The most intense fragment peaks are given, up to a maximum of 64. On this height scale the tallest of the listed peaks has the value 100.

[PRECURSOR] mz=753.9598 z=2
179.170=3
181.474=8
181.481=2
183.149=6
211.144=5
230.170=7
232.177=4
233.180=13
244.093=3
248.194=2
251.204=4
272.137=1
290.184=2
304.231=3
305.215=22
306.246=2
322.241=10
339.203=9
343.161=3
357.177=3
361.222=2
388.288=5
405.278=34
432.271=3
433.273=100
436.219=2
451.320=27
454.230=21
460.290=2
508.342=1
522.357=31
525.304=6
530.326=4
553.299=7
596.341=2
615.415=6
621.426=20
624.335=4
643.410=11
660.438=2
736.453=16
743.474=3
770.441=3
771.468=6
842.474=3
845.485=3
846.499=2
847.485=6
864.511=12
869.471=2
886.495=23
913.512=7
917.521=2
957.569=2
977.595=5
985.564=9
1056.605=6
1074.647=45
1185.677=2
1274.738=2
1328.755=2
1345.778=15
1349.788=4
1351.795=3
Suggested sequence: [TMTpro]-QPLQDVAK[TMTpro], confident, 99%
PTMs: a TMTpro tag on the N-terminus and a TMTpro tag on K8; Precursor mass error: -0.8 ppm; Intensity explained: 78%; Bond coverage: 7 of 7; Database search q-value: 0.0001; Measured neutral mass: 1505.905 Da
Matched peaks:
179.170=3 [?]
181.474=8 [?]
181.481=2 [?]
183.149=6 [int. PL-CO]
211.144=5 [int. PL]
230.170=7 [?]
232.177=4 [?]
233.180=13 [?]
244.093=3 [int. QD]
248.194=2 [?]
251.204=4 [?]
272.137=1 [?]
290.184=2 [?]
304.231=3 [?]
305.215=22 [cleaved tag]
306.246=2 [?]
322.241=10 [?]
339.203=9 [int. PLQ]
343.161=3 [int. QDV]
357.177=3 [int. LQD]
361.222=2 [?]
388.288=5 [?]
405.278=34 [a1]
432.271=3 [?]
433.273=100 [b1]
436.219=2 [?]
451.320=27 [y1]
454.230=21 [int. PLQD]
460.290=2 [?]
508.342=1 [?]
522.357=31 [y2]
525.304=6 [?]
530.326=4 [b2]
553.299=7 [int. PLQDV]
596.341=2 [?]
615.415=6 [a3]
621.426=20 [y3]
624.335=4 [int. PLQDVA]
643.410=11 [b3]
660.438=2 [?]
736.453=16 [y4]
743.474=3 [a4]
770.441=3 [?]
771.468=6 [b4]
842.474=3 [?]
845.485=3 [?]
846.499=2 [y5-H2O]
847.485=6 [y5-NH3]
864.511=12 [y5]
869.471=2 [b5-NH3]
886.495=23 [b5]
913.512=7 [?]
917.521=2 [?]
957.569=2 [a6]
977.595=5 [y6]
985.564=9 [b6]
1056.605=6 [b7]
1074.647=45 [y7]
1185.677=2 [?]
1274.738=2 [?]
1328.755=2 [?]
1345.778=15 [?]
1349.788=4 [?]
1351.795=3 [?]

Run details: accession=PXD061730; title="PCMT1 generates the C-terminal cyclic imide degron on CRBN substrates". Species in the dataset: Homo sapiens and Mus musculus. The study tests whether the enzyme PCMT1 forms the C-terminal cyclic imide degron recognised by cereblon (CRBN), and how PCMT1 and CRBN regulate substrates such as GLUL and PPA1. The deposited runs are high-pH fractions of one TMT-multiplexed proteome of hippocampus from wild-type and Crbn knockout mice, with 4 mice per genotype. Experimental condition: run type: fraction series; material: hippocampus; tmt channels: wild type and Crbn knockout mice (4 each); fraction: 7. The enzyme used for digestion was trypsin. The instrument in this experiment was Orbitrap Eclipse; ions were fragmented by HCD.